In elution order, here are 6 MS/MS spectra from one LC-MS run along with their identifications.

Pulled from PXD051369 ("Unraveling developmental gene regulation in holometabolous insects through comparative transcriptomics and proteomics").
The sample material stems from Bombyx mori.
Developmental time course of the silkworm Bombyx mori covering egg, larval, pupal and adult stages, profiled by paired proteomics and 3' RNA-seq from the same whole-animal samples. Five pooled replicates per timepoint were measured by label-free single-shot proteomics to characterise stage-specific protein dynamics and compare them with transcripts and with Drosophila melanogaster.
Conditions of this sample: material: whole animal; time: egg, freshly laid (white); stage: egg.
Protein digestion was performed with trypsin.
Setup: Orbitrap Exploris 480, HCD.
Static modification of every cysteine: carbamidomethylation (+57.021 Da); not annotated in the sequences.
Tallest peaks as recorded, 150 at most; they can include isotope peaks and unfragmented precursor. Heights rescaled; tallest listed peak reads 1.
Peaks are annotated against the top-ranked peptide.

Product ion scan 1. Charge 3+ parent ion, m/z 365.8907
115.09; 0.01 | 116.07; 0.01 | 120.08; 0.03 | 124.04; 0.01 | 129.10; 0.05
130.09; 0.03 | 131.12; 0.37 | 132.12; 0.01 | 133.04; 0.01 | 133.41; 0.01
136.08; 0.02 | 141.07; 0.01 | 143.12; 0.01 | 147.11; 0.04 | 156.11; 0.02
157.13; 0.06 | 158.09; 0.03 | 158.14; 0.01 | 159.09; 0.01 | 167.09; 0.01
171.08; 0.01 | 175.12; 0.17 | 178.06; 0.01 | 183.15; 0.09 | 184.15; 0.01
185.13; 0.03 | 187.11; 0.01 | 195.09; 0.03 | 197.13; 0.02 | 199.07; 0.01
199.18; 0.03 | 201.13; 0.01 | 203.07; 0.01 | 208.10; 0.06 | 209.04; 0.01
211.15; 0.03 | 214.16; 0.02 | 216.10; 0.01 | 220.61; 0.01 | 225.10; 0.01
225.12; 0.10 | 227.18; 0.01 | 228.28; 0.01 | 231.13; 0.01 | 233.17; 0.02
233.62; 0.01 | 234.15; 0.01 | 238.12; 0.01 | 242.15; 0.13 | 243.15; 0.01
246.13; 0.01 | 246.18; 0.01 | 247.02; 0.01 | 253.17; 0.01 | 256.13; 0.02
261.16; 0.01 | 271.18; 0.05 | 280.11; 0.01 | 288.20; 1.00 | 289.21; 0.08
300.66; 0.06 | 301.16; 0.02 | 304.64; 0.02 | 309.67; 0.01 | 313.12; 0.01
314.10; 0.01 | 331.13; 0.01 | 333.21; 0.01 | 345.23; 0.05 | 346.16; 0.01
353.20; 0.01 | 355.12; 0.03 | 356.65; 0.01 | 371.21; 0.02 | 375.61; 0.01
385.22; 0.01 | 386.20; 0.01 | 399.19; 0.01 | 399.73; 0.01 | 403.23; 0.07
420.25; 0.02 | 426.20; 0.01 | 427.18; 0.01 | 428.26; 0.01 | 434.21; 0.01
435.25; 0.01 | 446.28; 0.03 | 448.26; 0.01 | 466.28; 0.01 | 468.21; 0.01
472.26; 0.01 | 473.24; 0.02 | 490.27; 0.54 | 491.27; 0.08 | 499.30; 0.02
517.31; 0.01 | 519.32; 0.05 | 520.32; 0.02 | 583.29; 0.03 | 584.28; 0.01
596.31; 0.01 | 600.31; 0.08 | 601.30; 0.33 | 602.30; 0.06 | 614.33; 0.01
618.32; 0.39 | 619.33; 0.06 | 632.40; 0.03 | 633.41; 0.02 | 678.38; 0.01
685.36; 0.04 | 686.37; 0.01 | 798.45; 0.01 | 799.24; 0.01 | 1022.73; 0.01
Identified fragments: 147.11 y1 +K, 234.15 y2 +S, 371.21 y3 +H, 499.30 y4 +K, 614.33 y5 +D, 685.36 y6 +A, 798.45 y7 +L, 399.73 y7^2+, 435.25 y8^2+ +A, 227.18 b2 +LL, 129.10 y1-18, 130.09 y1-17, 353.20 y3-18, 596.31 y5-18, 466.28 b9-18^2+, 199.18 a2, 686.37 y6 iso1
Best hit: LLALADKHSK
How sure: 90%
Competing matches: -

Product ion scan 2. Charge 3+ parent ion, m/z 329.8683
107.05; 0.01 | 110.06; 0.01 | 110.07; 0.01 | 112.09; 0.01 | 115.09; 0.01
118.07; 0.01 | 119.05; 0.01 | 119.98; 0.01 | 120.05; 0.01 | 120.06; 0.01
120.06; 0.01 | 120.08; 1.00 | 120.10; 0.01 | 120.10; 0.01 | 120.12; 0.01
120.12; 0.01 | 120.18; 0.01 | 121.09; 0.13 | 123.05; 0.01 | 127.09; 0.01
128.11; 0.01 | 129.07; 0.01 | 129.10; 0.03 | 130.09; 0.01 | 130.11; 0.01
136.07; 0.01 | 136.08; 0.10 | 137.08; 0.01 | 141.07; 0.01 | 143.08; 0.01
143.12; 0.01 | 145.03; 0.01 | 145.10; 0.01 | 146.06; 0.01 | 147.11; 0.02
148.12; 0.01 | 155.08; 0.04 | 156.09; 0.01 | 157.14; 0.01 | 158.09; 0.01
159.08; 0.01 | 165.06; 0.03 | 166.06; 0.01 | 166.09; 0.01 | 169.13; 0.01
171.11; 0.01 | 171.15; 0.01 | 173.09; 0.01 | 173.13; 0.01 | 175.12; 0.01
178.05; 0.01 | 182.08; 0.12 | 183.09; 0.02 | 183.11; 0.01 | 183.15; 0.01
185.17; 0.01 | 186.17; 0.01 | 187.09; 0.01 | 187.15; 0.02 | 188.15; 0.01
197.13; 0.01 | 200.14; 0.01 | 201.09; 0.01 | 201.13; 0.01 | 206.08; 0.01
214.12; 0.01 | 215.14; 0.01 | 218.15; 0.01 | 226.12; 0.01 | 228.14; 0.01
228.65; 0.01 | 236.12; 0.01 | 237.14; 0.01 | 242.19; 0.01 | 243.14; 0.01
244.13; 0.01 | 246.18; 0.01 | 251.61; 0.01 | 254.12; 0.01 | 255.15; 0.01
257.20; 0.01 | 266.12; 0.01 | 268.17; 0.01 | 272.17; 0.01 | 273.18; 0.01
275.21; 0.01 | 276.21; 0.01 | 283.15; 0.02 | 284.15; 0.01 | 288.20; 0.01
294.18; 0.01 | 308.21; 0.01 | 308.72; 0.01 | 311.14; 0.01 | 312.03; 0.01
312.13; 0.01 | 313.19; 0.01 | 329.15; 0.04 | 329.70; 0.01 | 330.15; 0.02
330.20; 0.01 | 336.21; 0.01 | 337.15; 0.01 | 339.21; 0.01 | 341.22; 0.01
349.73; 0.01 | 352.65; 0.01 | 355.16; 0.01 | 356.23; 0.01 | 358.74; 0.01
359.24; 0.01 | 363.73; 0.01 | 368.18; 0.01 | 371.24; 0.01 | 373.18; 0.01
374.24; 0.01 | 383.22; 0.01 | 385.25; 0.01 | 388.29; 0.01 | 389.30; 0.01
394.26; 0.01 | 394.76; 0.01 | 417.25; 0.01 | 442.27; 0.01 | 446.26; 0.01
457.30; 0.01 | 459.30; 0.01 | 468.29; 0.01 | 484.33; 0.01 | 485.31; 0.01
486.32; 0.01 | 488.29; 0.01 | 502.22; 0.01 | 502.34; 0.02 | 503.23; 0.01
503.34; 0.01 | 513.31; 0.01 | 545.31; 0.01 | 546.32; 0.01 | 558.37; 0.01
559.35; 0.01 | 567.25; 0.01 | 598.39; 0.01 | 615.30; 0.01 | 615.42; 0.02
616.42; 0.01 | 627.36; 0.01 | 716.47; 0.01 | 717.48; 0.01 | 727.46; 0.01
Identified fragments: 147.11 y1 +K, 275.21 y2 +K, 388.29 y3 +L, 502.34 y4 +N, 615.42 y5 +L, 308.21 y5^2+, 716.47 y6 +T, 358.74 y6^2+, 394.26 y7^2+ +A, 201.09 b2 +EA, 373.18 b4 +AT, 129.10 y1-18, 130.09 y1-17, 257.20 y2-18, 485.31 y4-17, 598.39 y5-17, 349.73 y6-18^2+, 385.25 y7-18^2+, 254.12 b3-18, 355.16 b4-18, 173.09 a2, 244.13 a3, 130.11 y1-18 iso1, 148.12 y1 iso1, 276.21 y2 iso1, 308.72 y5^2+ iso1, 359.24 y6^2+ iso1, 389.30 y3 iso1, 394.76 y7^2+ iso1, 486.32 y4-17 iso1, 503.34 y4 iso1, 616.42 y5 iso1, 717.48 y6 iso1
Best hit: EAATLNLKK
How sure: 90%
Competing matches: -

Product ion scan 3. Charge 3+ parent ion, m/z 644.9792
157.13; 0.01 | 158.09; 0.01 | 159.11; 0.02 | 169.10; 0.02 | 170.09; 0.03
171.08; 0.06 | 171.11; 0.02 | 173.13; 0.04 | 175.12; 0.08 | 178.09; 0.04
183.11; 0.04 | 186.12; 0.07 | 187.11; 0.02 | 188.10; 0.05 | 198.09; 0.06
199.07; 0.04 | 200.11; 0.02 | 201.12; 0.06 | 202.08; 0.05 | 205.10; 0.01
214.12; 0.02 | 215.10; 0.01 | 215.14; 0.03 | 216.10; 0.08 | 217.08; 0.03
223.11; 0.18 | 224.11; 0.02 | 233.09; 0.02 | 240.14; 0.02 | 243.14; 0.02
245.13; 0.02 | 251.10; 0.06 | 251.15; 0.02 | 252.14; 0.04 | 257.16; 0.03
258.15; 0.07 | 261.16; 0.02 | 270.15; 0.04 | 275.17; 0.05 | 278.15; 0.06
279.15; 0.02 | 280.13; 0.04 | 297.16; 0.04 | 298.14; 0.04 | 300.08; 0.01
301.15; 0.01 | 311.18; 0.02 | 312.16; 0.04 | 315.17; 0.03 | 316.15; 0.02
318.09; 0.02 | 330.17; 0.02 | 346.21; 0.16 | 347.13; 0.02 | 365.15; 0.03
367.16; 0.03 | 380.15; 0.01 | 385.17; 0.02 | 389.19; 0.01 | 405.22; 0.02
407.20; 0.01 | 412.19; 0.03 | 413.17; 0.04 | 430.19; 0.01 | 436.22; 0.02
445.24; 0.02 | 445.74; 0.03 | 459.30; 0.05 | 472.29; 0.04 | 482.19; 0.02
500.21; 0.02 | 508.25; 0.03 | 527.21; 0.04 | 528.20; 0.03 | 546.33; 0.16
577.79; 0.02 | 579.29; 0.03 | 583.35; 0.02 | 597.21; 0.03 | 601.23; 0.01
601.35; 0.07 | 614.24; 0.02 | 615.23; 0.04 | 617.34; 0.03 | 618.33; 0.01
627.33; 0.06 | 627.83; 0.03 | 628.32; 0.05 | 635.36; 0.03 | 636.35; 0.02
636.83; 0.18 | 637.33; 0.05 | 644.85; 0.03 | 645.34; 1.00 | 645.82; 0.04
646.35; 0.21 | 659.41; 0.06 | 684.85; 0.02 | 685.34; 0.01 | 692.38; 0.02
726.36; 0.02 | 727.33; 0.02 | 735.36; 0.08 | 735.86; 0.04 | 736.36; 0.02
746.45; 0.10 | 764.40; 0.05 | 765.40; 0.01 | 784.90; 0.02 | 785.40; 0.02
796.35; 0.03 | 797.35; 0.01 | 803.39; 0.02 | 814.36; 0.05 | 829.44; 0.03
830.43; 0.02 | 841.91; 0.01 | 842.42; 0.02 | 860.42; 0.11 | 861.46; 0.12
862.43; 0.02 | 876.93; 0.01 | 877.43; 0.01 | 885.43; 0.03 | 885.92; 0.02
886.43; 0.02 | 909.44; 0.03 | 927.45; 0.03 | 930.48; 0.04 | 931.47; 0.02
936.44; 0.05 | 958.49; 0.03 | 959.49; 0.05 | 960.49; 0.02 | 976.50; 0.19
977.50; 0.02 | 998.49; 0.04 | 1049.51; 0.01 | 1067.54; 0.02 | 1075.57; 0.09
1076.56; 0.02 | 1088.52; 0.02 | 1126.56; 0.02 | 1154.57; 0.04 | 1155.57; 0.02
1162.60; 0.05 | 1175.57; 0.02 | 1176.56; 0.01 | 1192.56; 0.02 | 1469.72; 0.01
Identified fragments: 278.15 y2 +MK, 407.20 y3 +E, 508.25 y4 +T, 579.29 y5 +A, 692.38 y6 +L, 829.44 y7 +H, 930.48 y8 +T, 1067.54 y9 +H, 1154.57 y10 +S, 577.79 y10^2+, 627.33 y11^2+ +V, 684.85 y12^2+ +D, 1469.72 y13 +T, 735.36 y13^2+, 784.90 y14^2+ +V, 841.91 y15^2+ +N, 885.43 y16^2+ +S, 251.10 b2 +YS, 365.15 b3 +N, 389.19 y3-18, 618.33 y11-18^2+, 726.36 y13-18^2+, 876.93 y16-17^2+, 233.09 b2-18, 347.13 b3-18, 223.11 a2, 224.11 a2 iso1, 627.83 y11^2+ iso1, 735.86 y13^2+ iso1, 785.40 y14^2+ iso1, 842.42 y15^2+ iso1, 877.43 y16-17^2+ iso1, 885.92 y16^2+ iso1, 886.43 y16^2+ iso2, 1155.57 y10 iso1
Best hit: YSNVTDVSHTHLATEMK
How sure: 99%
Competing matches: -
Looks chimeric with: QSVDDSISIAQK [z=2] - 216.10 b2, 275.17 y2, 315.17 b3, 346.21 y3, 459.30 y4, 546.33 y5, 659.41 y6, 746.45 y7, 976.50 y9, 1075.57 y10, 1162.60 y11

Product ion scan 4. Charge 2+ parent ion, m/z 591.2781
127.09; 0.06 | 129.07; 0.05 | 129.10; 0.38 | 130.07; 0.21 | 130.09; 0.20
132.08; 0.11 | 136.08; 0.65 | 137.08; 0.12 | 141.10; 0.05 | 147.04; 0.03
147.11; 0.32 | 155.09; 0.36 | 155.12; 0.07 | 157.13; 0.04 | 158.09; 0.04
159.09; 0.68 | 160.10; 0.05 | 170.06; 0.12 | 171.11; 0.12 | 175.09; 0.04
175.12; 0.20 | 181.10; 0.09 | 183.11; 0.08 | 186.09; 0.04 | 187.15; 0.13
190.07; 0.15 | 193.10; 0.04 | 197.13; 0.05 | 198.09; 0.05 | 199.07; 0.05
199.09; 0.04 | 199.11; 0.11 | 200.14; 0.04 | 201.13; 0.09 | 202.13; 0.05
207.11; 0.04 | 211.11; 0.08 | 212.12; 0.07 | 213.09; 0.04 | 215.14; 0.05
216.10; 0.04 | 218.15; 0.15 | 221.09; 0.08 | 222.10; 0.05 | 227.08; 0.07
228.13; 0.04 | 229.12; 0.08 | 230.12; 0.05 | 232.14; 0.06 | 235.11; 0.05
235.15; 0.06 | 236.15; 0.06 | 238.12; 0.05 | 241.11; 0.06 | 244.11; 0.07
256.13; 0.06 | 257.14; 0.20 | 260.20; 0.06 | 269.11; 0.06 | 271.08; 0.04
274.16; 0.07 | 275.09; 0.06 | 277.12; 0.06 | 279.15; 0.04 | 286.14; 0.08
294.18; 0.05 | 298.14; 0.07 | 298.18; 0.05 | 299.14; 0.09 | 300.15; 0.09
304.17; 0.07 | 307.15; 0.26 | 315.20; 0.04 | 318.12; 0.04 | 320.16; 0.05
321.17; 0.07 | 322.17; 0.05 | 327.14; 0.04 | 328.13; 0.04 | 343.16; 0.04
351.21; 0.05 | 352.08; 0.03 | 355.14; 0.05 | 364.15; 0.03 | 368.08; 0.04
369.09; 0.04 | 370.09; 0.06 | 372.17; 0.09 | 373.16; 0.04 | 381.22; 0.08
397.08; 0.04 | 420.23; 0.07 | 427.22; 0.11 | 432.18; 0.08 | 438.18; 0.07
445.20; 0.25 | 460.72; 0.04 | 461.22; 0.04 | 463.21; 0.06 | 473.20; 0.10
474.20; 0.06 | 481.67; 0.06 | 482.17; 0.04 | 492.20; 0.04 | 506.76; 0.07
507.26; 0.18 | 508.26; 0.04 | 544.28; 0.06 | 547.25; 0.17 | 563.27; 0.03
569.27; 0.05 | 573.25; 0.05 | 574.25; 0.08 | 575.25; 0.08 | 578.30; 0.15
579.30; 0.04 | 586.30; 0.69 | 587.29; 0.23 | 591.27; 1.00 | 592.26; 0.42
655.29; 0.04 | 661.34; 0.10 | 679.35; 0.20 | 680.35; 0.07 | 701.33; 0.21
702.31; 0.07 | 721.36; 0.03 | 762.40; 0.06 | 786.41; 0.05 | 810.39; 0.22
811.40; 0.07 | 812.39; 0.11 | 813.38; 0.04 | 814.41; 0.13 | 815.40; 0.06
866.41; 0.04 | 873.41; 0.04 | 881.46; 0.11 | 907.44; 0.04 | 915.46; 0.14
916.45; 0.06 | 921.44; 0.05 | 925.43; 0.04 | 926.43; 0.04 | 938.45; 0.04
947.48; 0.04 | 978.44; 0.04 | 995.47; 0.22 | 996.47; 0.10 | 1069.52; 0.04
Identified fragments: 147.11 y1 +K, 260.20 y2 +L, 420.23 y3 +C, 507.26 y4 +S, 578.30 y5 +A, 679.35 y6 +T, 810.39 y7 +M, 938.45 y8 +Q, 995.47 y9 +G, 244.11 b2 +WG, 372.17 b3 +Q, 129.10 y1-18, 130.09 y1-17, 661.34 y6-18, 460.72 y8-18^2+, 978.44 y9-17, 355.14 b3-17, 159.09 imm(W), 160.10 imm(W) iso1, 461.22 y8-18^2+ iso1, 579.30 y5 iso1, 680.35 y6 iso1, 811.40 y7 iso1, 996.47 y9 iso1
Best hit: WGQMTASCLK
How sure: 99%
Competing matches: -
Looks chimeric with: LGPTLDPANER [z=2] - 171.11 b2, 175.12 y1, 586.30 y5, 701.33 y6, 814.41 y7, 915.46 y8

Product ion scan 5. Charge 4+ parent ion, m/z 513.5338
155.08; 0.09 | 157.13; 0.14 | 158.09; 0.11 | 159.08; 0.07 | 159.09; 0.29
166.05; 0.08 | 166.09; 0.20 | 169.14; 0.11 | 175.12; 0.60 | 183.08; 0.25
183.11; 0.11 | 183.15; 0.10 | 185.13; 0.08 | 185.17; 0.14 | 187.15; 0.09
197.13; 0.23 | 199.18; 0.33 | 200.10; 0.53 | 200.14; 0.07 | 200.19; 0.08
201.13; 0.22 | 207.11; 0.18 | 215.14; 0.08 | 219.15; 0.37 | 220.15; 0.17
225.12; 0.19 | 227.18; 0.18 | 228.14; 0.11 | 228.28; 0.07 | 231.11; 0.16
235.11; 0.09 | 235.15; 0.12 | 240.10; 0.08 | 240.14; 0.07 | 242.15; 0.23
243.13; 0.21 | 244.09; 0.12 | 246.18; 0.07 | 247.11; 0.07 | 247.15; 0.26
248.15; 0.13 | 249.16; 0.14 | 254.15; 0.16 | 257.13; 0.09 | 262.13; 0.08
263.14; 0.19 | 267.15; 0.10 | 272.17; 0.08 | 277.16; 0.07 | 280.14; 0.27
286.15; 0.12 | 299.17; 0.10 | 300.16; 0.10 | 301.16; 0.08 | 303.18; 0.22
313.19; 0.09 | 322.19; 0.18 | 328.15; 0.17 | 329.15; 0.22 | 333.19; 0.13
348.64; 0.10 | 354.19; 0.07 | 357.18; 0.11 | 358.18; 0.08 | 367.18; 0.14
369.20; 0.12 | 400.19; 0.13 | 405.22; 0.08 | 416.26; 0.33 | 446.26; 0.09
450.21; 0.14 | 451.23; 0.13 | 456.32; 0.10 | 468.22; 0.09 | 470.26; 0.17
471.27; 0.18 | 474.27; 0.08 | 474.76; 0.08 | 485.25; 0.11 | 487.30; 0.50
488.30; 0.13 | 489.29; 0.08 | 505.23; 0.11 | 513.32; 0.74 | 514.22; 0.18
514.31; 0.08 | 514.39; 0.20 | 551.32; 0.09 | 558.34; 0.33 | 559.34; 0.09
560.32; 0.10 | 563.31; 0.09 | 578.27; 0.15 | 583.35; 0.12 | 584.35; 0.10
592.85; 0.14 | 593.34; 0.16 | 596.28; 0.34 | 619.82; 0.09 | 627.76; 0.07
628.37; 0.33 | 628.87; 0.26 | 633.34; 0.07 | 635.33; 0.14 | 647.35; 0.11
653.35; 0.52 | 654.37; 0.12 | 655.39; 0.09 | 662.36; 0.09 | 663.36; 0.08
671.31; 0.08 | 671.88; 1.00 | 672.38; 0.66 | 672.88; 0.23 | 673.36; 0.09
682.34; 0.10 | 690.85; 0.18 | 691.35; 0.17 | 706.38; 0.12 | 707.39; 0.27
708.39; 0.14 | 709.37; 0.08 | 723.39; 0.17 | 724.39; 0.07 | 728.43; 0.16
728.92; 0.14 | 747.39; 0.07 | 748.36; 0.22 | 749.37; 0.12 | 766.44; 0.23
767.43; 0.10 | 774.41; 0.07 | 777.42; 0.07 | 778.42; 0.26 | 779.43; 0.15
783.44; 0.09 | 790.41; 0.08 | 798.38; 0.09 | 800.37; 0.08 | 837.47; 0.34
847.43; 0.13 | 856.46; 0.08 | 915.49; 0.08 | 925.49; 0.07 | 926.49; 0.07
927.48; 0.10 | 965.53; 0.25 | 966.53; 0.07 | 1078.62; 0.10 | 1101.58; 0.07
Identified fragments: 175.12 y1 +R, 303.18 y2 +Q, 416.26 y3 +L, 487.30 y4 +A, 558.34 y5 +A, 915.49 y8 +DEL, 592.85 y10^2+ +LR, 628.37 y11^2+ +A, 671.88 y12^2+ +S, 728.43 y13^2+ +L, 280.14 b3 +AAH, 367.18 b4 +S, 468.22 b5 +T, 596.28 b6 +Q, 709.37 b7 +L, 690.85 b13^2+, 747.39 b14^2+ +L, 158.09 y1-17, 286.15 y2-17, 783.44 y7-17, 262.13 b3-18, 450.21 b5-18, 578.27 b6-18, 682.34 b13-17^2+, 774.41 b15-17^2+, 313.19 int. ALQ, 488.30 y4 iso1, 559.34 y5 iso1, 593.34 y10^2+ iso1, 628.87 y11^2+ iso1, 672.38 y12^2+ iso1, 672.88 y12^2+ iso2, 691.35 b13^2+ iso1
Best hit: AAHSTQLSALRDELAALQR
How sure: 99%
Competing matches: -
Looks chimeric with: AQVYIQAIGNLGHR [z=3] - 200.10 b2, 299.17 b3, 369.20 y3, 653.35 y6, 766.44 y7, 837.47 y8, 965.53 y9, 1078.62 y10

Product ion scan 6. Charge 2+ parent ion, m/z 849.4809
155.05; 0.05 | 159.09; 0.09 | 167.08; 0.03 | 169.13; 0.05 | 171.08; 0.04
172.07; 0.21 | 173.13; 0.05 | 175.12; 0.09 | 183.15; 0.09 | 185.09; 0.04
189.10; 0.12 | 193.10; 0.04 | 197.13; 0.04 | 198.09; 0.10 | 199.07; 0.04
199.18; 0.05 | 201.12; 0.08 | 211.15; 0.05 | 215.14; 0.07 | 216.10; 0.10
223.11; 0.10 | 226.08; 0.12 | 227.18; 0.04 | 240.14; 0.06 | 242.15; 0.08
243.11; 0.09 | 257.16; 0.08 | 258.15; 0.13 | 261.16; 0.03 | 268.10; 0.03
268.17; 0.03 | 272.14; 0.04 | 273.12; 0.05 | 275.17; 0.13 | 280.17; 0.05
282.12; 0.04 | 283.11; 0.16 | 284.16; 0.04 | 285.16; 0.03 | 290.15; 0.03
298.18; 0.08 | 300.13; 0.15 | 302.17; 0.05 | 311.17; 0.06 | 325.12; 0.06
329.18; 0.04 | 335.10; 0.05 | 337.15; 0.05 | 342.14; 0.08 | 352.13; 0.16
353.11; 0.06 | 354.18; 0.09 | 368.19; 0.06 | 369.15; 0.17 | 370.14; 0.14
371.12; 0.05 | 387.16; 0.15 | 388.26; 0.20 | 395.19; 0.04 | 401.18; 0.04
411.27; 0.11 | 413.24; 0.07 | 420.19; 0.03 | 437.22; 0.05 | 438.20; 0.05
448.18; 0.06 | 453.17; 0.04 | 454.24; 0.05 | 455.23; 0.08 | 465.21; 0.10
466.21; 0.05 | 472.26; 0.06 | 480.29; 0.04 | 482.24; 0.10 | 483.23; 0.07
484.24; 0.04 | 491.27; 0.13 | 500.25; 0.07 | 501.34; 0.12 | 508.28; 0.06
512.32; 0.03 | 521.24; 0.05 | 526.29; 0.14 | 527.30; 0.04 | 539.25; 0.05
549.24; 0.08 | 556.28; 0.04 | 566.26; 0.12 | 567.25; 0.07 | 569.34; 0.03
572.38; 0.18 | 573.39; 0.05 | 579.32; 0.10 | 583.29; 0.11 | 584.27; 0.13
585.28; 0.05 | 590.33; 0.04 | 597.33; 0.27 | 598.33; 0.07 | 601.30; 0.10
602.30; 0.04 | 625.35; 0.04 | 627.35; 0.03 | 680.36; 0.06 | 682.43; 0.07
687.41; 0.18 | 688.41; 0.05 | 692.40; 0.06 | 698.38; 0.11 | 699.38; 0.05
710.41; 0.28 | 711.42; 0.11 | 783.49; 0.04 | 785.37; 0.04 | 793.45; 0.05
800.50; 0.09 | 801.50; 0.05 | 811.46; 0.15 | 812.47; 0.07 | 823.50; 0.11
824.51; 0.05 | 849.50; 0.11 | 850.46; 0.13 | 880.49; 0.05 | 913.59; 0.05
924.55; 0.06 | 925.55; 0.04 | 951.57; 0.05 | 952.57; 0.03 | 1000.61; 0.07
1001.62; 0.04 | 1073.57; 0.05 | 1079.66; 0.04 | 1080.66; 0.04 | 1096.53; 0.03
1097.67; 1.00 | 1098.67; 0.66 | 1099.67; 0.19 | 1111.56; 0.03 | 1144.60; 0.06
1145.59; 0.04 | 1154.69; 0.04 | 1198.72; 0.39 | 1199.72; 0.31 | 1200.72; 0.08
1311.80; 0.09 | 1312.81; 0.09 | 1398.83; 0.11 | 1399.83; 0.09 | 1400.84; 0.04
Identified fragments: 275.17 y2 +QK, 388.26 y3 +I, 501.34 y4 +I, 572.38 y5 +A, 687.41 y6 +D, 800.50 y7 +I, 913.59 y8 +L, 1000.61 y9 +S, 1097.67 y10 +P, 1198.72 y11 +T, 1311.80 y12 +L, 1398.83 y13 +S, 172.07 b2 +GN, 387.16 b4 +QS, 500.25 b5 +L, 601.30 b6 +T, 257.16 y2-18, 258.15 y2-17, 1079.66 y10-18, 155.05 b2-17, 282.12 b3-18, 283.11 b3-17, 369.15 b4-18, 370.14 b4-17, 482.24 b5-18, 483.23 b5-17, 583.29 b6-18, 584.27 b6-17, 272.14 a3, 167.08 int. PS-18, 173.13 int. SL-28, 185.09 int. PS, 197.13 int. LT-18, 198.09 int. QS-18, 199.18 int. LI-28, 201.12 int. SL, 215.14 int. LT, 216.10 int. QS, 227.18 int. LI, 242.15 int. IQ, 243.11 int. NQ, 280.17 int. PSL-18, 284.16 int. SLT-18, 298.18 int. PSL, 302.17 int. SLT, 311.17 int. QSL-18, 329.18 int. QSL, 411.27 int. PSLI, 413.24 int. LIDA, 526.29 int. PSLID, 597.33 int. PSLIDA, 573.39 y5 iso1, 585.28 b6-17 iso1, 598.33 int. PSLIDA iso1, 602.30 b6 iso1, 688.41 y6 iso1, 801.50 y7 iso1, 1001.62 y9 iso1, 1080.66 y10-18 iso1, 1098.67 y10 iso1, 1099.67 y10 iso2, 1199.72 y11 iso1, 1200.72 y11 iso2, 1312.81 y12 iso1, 1399.83 y13 iso1, 1400.84 y13 iso2
Best hit: GNQSLTPSLIDAIIQK
How sure: 99%
Competing matches: -